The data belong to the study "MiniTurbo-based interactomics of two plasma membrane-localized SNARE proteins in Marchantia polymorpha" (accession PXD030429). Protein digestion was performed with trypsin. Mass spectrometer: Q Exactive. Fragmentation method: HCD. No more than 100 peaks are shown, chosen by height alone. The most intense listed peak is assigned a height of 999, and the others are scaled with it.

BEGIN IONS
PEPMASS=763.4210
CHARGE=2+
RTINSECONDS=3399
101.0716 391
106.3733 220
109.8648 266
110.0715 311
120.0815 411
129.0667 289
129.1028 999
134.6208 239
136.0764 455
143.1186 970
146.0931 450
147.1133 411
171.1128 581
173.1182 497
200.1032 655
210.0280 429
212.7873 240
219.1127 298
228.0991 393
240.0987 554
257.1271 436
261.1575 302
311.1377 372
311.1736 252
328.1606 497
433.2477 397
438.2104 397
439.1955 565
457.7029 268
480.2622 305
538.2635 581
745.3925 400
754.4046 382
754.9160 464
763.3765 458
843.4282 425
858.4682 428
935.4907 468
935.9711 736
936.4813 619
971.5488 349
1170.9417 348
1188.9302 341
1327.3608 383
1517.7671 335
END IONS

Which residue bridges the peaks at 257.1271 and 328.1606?
The gap is 71.0335, which matches alanine (A), residue mass 71.0371.

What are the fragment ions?
y1 +K at 147.1133 | y2 +N at 261.1575 | y7 at 745.3925 | y8 +L at 858.4682 | y9 +I at 971.5488 | b2 +QQ at 257.1271 | b3 +A at 328.1606 | y1-H2O at 129.1028 | b2-NH3 at 240.0987 | b3-NH3 at 311.1377 | b4-H2O at 438.2104 | b4-NH3 at 439.1955 | b5-NH3 at 538.2635 | a1 at 101.0716 | precursor-H2O²⁺ at 754.4046 | precursor-NH3²⁺ at 754.9160

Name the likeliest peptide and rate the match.
QQAQVILADGQLNK 99%

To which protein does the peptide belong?
Uncharacterized protein (AXG93_1712s1150, A0A176VYW6), residues 788 to 801.

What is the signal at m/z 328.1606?
The signal at m/z 328.1606 corresponds to b3, namely the first 3 residues (QQA), charge 1+.

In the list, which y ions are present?
y1, y2, y7, y8 and y9.